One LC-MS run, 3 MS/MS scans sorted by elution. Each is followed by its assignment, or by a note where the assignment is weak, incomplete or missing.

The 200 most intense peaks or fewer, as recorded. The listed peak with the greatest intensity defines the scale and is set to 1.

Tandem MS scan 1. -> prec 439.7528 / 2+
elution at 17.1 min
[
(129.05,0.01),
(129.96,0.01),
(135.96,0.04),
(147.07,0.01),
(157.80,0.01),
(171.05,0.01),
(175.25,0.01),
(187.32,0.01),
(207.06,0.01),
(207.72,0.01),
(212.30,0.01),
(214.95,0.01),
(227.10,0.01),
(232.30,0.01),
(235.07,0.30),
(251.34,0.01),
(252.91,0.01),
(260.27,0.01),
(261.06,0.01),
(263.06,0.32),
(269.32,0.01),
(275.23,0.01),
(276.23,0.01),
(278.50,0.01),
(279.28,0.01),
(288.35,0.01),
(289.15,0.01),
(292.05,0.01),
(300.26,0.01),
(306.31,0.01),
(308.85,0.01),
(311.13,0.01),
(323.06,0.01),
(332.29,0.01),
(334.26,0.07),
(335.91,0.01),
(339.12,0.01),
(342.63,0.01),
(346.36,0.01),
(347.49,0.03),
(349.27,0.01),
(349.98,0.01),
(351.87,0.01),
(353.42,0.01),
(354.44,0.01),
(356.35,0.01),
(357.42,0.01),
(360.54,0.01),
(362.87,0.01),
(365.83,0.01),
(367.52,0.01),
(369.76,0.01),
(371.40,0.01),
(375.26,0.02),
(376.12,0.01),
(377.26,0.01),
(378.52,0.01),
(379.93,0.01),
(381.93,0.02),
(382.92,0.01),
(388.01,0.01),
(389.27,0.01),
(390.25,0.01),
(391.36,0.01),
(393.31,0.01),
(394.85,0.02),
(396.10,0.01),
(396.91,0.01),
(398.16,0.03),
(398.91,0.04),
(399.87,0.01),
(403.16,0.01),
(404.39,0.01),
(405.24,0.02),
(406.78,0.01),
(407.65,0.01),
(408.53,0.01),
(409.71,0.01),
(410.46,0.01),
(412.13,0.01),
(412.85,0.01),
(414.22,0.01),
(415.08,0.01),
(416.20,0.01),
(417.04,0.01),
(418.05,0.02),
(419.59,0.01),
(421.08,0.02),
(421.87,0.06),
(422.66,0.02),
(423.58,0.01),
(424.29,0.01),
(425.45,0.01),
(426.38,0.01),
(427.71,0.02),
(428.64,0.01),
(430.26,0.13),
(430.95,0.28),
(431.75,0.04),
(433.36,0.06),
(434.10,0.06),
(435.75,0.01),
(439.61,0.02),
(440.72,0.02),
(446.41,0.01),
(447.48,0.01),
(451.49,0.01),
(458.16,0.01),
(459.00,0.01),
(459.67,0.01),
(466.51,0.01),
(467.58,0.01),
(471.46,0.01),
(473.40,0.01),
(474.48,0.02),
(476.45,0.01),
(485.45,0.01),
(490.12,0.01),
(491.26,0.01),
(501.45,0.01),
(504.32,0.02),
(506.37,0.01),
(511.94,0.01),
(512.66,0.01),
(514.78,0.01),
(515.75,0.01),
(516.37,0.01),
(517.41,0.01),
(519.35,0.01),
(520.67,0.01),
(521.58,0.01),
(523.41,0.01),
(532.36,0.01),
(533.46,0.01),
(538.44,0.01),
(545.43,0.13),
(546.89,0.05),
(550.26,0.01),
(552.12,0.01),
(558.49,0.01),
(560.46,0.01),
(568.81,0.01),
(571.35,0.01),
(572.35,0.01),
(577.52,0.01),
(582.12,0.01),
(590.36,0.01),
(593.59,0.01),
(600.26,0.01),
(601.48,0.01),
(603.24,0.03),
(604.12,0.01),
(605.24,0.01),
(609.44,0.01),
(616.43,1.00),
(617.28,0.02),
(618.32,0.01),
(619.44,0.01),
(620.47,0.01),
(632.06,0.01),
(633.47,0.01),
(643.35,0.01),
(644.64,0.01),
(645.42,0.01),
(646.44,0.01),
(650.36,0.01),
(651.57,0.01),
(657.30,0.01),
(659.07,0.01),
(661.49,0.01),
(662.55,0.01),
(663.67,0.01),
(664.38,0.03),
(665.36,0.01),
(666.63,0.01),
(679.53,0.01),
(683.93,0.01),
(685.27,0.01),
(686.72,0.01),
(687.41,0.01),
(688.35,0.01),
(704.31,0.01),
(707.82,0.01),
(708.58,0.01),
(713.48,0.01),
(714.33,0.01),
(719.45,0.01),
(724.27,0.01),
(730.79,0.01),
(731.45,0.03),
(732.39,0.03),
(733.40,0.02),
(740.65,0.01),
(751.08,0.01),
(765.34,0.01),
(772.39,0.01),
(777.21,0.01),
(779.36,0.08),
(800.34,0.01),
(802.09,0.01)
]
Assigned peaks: 135.96 immonium Y, 235.07 a2, 263.06 b2, 334.26 b3, 405.24 b4, 430.95 parent-18(2+), 474.48 y4, 545.43 y5, 603.24 b6, 604.12 b6+i, 616.43 y6, 617.28 y6+i, 779.36 y7
Peptide candidates: {"VYAAVVEK": 0.99}
Share of listed intensity explained: 57%

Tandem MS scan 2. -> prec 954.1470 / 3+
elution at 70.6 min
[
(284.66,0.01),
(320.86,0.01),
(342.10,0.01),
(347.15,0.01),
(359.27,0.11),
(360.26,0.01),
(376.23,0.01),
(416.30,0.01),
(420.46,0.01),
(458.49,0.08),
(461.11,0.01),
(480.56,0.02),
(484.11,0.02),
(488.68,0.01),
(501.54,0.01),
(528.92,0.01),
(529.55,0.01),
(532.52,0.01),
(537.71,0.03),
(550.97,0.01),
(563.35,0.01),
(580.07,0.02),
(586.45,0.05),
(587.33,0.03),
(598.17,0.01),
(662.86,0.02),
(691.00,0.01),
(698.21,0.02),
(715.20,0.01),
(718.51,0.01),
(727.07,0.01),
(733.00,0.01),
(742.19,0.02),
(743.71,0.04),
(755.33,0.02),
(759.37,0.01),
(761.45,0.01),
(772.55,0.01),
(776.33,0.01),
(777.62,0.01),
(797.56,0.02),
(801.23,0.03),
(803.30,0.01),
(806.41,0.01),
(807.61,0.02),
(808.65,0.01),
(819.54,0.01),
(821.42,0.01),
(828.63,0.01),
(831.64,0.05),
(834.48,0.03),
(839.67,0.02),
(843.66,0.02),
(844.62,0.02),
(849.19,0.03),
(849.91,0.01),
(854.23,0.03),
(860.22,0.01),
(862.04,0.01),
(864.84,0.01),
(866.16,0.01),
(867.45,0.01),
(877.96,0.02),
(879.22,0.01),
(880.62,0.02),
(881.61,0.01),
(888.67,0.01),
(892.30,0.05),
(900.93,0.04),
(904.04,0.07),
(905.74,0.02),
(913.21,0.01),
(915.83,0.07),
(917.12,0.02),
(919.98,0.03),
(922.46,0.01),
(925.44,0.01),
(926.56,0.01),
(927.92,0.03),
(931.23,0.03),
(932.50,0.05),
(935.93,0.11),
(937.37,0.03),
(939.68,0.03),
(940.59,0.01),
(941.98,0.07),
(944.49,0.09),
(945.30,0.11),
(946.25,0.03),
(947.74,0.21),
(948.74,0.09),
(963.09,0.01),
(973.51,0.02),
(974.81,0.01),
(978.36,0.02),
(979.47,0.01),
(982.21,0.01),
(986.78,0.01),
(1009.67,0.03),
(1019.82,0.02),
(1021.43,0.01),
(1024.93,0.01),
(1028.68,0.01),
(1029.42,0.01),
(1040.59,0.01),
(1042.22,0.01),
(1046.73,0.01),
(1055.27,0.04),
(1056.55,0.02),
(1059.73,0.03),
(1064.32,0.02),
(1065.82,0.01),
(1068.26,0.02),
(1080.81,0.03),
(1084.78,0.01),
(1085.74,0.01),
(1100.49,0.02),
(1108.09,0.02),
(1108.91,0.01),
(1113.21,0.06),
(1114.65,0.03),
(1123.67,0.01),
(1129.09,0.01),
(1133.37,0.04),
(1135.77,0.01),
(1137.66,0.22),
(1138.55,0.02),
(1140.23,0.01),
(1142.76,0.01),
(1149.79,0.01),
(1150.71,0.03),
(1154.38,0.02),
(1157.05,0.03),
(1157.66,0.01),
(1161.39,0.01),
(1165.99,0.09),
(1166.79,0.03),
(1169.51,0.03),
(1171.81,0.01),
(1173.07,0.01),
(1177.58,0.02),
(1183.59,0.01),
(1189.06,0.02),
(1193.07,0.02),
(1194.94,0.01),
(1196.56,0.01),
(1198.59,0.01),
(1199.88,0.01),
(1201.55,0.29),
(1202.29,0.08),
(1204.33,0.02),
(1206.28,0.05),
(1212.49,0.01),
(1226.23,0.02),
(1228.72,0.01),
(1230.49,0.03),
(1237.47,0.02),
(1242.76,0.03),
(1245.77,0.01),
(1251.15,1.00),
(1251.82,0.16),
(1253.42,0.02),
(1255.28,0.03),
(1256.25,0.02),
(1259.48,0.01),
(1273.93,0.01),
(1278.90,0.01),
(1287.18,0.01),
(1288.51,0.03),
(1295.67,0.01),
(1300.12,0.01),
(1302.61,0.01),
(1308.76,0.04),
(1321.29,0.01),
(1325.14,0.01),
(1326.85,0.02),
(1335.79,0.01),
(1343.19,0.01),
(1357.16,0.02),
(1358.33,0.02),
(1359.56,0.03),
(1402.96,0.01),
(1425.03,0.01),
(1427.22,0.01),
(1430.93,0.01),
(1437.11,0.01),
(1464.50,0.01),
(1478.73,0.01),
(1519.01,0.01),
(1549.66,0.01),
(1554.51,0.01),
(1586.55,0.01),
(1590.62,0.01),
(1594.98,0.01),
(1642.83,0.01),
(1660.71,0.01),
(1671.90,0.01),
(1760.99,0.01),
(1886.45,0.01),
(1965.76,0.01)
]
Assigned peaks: 359.27 y3, 360.26 y3+i, 458.49 y4, 586.45 y6, 587.33 y6+i, 1137.66 b20(2+), 1165.99 b21(2+), 1201.55 b22(2+) or y12-17, 1251.15 b23(2+)
Peptide candidates: {"YIPSNTFSLYDQVLDTTAMLGAVPSR with an M+1 precursor": 0.60}

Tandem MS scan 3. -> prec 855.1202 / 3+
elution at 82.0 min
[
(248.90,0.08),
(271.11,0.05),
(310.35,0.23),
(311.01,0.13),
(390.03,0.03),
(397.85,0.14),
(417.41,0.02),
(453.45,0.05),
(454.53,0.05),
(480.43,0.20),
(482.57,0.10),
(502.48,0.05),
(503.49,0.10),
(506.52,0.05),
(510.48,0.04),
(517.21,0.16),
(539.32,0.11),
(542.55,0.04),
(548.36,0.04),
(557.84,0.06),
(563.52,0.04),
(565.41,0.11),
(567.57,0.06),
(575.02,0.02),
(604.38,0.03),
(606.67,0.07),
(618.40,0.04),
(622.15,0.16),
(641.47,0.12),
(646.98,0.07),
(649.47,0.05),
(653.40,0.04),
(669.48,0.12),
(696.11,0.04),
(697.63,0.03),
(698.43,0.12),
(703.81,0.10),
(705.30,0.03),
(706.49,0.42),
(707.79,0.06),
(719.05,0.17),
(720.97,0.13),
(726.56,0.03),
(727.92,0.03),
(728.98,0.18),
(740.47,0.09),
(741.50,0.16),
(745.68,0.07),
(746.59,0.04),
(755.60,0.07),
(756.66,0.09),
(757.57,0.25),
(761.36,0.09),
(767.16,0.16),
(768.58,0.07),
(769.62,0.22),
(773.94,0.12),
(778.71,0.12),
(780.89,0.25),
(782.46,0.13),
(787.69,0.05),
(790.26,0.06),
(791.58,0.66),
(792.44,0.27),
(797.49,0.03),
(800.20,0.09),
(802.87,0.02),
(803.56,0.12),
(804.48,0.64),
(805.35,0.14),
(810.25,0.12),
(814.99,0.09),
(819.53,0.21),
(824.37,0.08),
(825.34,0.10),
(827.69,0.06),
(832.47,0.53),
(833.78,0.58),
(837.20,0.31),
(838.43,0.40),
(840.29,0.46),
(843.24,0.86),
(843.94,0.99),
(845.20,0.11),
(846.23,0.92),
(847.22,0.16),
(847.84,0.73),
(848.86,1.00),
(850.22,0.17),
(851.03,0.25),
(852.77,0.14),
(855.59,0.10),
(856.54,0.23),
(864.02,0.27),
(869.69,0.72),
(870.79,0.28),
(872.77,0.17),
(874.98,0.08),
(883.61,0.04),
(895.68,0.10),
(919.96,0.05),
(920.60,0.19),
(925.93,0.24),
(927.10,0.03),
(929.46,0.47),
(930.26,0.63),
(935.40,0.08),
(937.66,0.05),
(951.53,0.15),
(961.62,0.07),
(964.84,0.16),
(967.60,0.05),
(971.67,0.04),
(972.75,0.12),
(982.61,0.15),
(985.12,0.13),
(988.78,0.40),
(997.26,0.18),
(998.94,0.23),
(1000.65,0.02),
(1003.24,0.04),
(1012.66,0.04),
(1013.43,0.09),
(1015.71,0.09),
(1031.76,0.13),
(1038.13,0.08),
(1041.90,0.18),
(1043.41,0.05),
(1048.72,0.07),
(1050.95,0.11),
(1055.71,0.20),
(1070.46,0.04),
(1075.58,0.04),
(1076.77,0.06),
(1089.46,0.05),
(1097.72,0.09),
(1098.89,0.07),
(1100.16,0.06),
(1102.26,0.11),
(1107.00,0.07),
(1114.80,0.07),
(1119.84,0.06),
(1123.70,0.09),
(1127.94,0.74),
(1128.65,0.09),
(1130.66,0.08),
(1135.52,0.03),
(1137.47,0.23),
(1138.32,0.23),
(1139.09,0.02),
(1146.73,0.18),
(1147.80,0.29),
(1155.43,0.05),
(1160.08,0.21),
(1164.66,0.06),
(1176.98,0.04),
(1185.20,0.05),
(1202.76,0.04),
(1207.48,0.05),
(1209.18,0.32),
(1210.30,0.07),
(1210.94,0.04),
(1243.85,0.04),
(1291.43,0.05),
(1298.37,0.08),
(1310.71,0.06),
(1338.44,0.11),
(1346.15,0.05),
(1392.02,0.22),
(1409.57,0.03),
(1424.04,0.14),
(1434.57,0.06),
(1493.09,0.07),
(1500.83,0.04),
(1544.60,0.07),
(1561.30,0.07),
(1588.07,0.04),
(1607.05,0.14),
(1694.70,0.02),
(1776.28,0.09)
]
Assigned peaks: 310.35 y2, 480.43 y4, 539.32 b6, 565.41 y9(2+), 622.15 y10(2+), 706.49 y6, 791.58 b15(2+), 814.99 y13(2+), 838.43 b9, 847.84 b16(2+), 869.69 y7, 870.79 y7+i, 920.60 b17-18(2+), 929.46 b17(2+), 982.61 y8, 1013.43 y17(2+), 1041.90 y18(2+), 1048.72 b11, 1127.94 b21(2+), 1146.73 y20(2+), 1209.18 b22(2+)
Peptide candidates: {"N[Deamidated]GVPIGTPTPLSWLFIYPEGIYK": 0.80}

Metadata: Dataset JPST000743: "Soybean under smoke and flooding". For digestion, trypsin was used. Instrument used: LTQ Orbitrap. Expect fragment mass errors of up to 0.5 m/z.